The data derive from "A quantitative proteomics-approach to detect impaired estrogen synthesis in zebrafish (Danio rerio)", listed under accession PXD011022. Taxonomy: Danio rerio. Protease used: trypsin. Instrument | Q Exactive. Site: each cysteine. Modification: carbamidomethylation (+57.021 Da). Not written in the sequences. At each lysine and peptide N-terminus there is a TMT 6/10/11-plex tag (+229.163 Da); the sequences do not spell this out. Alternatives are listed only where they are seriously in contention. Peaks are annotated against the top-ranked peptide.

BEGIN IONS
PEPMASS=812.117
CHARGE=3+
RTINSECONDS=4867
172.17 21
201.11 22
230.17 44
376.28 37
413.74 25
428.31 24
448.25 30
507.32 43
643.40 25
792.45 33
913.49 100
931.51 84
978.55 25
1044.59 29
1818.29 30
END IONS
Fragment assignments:
376.28  y1
507.32  y2
792.45  y5
978.55  y7
428.31  b2
643.40  b4
931.51  b7
1044.59  b8
913.49  b7-H2O
230.17  whole tag
Likeliest peptide: VVSQNSSLLAPMSVDAVMK [90%]
Modifications: only the fixed ones | Chemical formula: C100[13C]8H186N24[15N]2O32S2 | Theoretical neutral mass: 2433.3377 Da | Share of listed intensity explained: 78% | From protein: T-complex protein 1 subunit delta (cct4, Q6PH46) | Residues: 169-187 | Order taken from the database: V1-V2, S3-Q4, N5-S7, L9-M12, S13-V14, D15-V17